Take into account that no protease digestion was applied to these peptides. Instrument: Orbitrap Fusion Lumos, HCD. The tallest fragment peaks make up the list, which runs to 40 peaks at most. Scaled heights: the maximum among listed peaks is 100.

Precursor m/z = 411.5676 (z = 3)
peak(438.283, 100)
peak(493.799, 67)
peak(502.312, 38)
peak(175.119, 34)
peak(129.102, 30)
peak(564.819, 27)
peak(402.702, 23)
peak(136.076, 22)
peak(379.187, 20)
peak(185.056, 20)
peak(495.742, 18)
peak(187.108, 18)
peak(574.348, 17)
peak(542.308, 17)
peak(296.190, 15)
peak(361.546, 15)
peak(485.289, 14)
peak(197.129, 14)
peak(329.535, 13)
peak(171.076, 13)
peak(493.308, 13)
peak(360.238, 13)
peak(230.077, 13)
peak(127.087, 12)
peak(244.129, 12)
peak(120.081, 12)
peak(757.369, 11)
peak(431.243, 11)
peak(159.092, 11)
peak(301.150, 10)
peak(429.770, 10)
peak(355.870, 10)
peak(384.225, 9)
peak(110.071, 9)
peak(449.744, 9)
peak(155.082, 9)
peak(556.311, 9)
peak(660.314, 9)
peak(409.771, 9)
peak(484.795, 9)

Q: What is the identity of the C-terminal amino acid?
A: R, that is, arginine.

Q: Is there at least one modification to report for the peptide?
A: No.

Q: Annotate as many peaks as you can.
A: 120.081: immonium F | 175.119: y1 | 230.077: b2 | 296.190: y4(2+) | 360.238: y5(2+) | 409.771: y6(2+) | 429.770: y7-17(2+) | 438.283: y7(2+) | 493.799: y8-17(2+) | 502.312: y8(2+) | 574.348: y4-17

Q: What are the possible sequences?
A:
  DNQGVKFLRR [99%]

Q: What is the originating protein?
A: Diacylglycerol kinase eta (DGKH, Q86XP1), residues 343 to 352; it is shared, with other genes numbering 1.

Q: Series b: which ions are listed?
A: b2.